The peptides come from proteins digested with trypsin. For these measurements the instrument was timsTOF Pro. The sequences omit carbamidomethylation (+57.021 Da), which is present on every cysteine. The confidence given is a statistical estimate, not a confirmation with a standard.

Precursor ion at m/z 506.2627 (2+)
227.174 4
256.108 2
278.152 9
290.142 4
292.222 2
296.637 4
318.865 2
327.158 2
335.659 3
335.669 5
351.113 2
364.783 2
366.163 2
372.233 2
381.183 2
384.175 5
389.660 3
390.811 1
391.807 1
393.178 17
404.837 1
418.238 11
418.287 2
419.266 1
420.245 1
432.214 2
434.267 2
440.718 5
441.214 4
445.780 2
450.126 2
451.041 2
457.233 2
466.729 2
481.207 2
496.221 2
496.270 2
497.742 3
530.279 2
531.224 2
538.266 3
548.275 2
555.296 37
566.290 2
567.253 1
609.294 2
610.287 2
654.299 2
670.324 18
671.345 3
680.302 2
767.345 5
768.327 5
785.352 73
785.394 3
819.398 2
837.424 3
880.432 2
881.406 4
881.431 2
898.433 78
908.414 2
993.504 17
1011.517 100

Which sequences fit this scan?
ILDDHKDR
Match confidence: 0.99

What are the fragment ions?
[(290.142, "y2"), (418.238, "y3"), (555.296, "y4"), (278.152, "y4++"), (670.324, "y5"), (335.669, "y5++"), (785.352, "y6"), (393.178, "y6++"), (898.433, "y7"), (227.174, "b2"), (457.233, "b4"), (538.266, "y4-NH3"), (767.345, "y6-H2O"), (768.327, "y6-NH3"), (384.175, "y6-H2O++"), (880.432, "y7-H2O"), (881.406, "y7-NH3"), (440.718, "y7-H2O++"), (819.398, "b7-H2O"), (497.742, "parent-NH3++"), (1011.517, "parent")]

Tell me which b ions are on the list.
b2 and b4.

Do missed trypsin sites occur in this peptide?
1, C-terminal to K6.

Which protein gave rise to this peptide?
Pyruvate, phosphate dikinase (CCNA_01538, A0A0H3C7L8), residues 166 to 173.

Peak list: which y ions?
y2, y3, y4, y5, y6 and y7.